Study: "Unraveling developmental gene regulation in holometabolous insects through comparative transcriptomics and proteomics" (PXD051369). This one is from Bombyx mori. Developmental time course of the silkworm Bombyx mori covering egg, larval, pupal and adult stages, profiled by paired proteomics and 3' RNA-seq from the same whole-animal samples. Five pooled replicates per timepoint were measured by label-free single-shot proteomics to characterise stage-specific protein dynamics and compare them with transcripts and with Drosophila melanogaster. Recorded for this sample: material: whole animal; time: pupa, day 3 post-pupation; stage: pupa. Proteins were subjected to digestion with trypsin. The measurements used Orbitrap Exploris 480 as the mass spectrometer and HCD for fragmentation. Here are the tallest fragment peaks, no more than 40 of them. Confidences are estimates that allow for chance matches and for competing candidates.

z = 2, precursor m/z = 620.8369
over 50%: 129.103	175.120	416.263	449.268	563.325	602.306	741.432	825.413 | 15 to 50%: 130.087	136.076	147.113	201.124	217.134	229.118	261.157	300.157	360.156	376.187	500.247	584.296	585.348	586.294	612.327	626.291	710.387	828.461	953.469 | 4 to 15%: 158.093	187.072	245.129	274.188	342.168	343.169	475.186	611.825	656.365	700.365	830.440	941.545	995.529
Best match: DLDRPIDQIR (confident, 99%)
Modifications: none | Chemical formula: C52H89N17O18 | Precursor error: +1.7 ppm | Matched intensity: 46% | Bond coverage: 8 of 9 | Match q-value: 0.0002 | Taxon: Bombyx mori
Peak identities:
y1: 175.120
y9++: 563.325
y7++: 449.268
b7: 825.413
y6: 741.432
y3: 416.263
a2: 201.124
b8: 953.469
prec-NH3++: 612.327
b2: 229.118
b4: 500.247
b6: 710.387
y1-NH3: 158.093
y8-NH3: 995.529
prec-H2O++: 611.825